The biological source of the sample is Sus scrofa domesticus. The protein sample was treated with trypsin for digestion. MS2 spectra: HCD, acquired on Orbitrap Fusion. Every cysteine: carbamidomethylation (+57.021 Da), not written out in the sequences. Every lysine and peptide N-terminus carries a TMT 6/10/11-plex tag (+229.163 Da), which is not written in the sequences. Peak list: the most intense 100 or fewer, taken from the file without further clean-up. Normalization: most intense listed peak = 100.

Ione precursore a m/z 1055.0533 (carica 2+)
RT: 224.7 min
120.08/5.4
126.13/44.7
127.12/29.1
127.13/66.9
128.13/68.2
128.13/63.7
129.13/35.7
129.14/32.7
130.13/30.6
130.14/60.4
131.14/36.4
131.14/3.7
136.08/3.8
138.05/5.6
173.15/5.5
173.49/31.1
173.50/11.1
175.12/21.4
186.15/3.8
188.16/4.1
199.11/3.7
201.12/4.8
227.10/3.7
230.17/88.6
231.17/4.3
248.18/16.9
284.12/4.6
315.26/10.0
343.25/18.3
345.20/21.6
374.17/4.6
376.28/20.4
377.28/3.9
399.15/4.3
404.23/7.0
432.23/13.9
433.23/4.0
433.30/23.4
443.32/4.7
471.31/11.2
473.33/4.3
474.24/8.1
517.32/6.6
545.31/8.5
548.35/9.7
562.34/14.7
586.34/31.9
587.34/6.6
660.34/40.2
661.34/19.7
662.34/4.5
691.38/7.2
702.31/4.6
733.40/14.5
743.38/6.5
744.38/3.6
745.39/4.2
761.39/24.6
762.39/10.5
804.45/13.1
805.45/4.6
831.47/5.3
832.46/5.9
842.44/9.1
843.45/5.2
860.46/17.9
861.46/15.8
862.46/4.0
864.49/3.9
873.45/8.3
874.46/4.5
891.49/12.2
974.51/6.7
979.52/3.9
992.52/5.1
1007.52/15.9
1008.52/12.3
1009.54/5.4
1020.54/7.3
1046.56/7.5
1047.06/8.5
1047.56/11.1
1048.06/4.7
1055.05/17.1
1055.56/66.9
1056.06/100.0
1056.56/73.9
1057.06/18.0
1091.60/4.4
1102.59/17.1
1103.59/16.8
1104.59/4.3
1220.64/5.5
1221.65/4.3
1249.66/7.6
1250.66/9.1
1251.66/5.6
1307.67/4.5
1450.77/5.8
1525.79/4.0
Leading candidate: DSLDTVFPSSGPEFILR
How sure: 99%
Chemical formula: C93[13C]4H150N21[15N]O30
Bond coverage: 10 of 16
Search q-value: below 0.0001
Measured neutral mass: 2108.092 Da
Identified fragments: 120.08 [Imm-F], 126.13 [reporter], 127.12 [reporter], 127.13 [reporter], 128.13 [reporter], 128.13 [reporter], 129.13 [reporter], 129.14 [reporter], 130.13 [reporter], 130.14 [reporter], 131.14 [reporter], 131.14 [reporter], 175.12 [y1], 230.17 [whole tag], 231.17 [whole tag M+1], 284.12 [internal GPE], 345.20 [b1], 374.17 [internal PEF], 404.23 [a2], 432.23 [b2], 433.23 [b2 M+1], 517.32 [a3], 545.31 [b3], 548.35 [y4], 660.34 [b4], 661.34 [b4 M+1], 662.34 [b4 M+2], 743.38 [b5-H2O], 744.38 [b5-H2O M+1], 761.39 [b5], 762.39 [b5 M+1], 831.47 [y7], 832.46 [a6], 842.44 [b6-H2O], 843.45 [b6-H2O M+1], 860.46 [b6], 861.46 [b6 M+1], 862.46 [b6 M+2], 979.52 [a7], 1007.52 [b7], 1008.52 [b7 M+1], 1009.54 [b7 M+2], 1055.05 [prec++], 1102.59 [y10], 1103.59 [y10 M+1], 1104.59 [y10 M+2], 1249.66 [y11], 1250.66 [y11 M+1], 1251.66 [y11 M+2]